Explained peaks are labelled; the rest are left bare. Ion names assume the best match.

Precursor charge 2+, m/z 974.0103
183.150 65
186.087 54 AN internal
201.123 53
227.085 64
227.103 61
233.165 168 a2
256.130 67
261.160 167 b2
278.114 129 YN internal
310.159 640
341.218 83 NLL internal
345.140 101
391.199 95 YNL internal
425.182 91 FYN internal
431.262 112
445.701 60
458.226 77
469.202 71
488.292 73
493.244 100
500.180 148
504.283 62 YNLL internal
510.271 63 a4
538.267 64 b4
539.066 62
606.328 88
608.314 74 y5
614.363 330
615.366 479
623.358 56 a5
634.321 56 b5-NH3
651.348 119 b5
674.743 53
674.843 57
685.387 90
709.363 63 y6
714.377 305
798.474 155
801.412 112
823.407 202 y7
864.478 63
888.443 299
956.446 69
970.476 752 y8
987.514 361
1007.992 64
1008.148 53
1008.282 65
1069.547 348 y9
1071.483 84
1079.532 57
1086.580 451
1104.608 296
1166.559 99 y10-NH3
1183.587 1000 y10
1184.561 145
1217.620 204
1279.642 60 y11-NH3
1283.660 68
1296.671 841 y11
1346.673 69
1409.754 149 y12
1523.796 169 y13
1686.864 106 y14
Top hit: LFYNLLNVFNTANTFR [0.99]
Elemental formula: C92H135N23O24; Calculated monoisotopic mass: 1946.0050 Da; Intensity explained: 47%; Bond coverage: 10 of 15; Protein: Exocyst complex component SEC8 (SEC8, P32855); Residues whose order the peaks leave open: L1-F2, A12-R16

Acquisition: The sample originates from Saccharomyces cerevisiae. Conditions of this sample: material: affinity pull-down eluate. enzyme=trypsin. Which instrument? Orbitrap Fusion Lumos. These are deconvoluted peaks, so an ion of higher charge, the precursor included, can appear at its 1+ m/z.